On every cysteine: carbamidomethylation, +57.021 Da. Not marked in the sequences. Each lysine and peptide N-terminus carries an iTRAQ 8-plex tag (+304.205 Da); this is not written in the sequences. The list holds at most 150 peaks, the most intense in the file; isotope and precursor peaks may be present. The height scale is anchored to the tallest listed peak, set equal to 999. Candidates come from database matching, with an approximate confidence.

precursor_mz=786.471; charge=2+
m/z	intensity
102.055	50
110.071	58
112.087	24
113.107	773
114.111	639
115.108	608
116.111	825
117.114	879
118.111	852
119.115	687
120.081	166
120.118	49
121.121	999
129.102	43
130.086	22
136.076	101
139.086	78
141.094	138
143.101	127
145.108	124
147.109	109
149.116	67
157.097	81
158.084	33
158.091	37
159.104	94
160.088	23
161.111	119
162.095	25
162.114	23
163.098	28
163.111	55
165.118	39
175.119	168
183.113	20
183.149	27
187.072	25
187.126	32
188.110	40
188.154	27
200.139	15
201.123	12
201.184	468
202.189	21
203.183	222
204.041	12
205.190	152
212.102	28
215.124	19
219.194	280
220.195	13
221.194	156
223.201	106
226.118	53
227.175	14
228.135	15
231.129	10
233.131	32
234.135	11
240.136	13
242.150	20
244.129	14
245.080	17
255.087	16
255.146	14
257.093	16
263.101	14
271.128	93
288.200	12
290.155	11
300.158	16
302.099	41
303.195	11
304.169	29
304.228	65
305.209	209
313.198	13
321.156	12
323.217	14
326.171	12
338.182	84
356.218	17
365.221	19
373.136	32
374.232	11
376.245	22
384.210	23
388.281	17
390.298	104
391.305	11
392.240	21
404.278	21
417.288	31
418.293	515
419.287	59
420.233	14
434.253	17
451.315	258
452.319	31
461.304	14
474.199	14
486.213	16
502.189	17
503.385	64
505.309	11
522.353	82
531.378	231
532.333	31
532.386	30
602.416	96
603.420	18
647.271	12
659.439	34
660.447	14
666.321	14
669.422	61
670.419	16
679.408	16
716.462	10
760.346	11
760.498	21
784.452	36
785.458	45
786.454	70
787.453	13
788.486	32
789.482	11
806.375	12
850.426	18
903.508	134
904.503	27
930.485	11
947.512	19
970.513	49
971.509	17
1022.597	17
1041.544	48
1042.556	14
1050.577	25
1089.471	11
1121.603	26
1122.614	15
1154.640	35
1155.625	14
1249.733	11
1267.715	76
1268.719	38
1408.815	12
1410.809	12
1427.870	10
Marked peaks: Imm-E at 102.06 | reporter at 113.11 | reporter at 114.11 | reporter at 115.11 | reporter at 116.11 | reporter at 117.11 | reporter at 118.11 | reporter at 119.12 | reporter at 120.12 | reporter at 121.12 | internal LAG at 242.15 | internal GED at 302.10 | internal AGED at 373.14 | y4-NH3++ at 384.21 | a1 at 390.30 | a1 M+1 at 391.31 | b1 at 418.29 | y1 at 451.32 | y1 M+1 at 452.32 | a2 at 503.39 | y2 at 522.35 | b2 at 531.38 | b2 M+1 at 532.39 | b3 at 602.42 | b3 M+1 at 603.42 | b4 at 659.44 | b4 M+1 at 660.45 | y3 at 669.42 | y3 M+1 at 670.42 | y4 at 784.45 | b5 at 788.49 | b6 at 903.51 | y6 at 970.51 | y6 M+1 at 971.51 | y7 at 1041.54 | y7 M+1 at 1042.56 | b7 at 1050.58 | b8 at 1121.60 | b8 M+1 at 1122.61 | y8 at 1154.64
Interpretation: LLAGEDFAK (99%)
Modifications: only the fixed ones
Intensity explained: 62%
Measured neutral mass: 1570.927 Da
Residues whose order the peaks leave open: none

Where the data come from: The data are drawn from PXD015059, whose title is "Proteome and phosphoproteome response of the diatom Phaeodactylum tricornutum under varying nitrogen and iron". Source organism: Phaeodactylum tricornutum. Experimental condition: material: cells. The digesting enzyme was trypsin. MS instrument: LTQ Orbitrap Velos.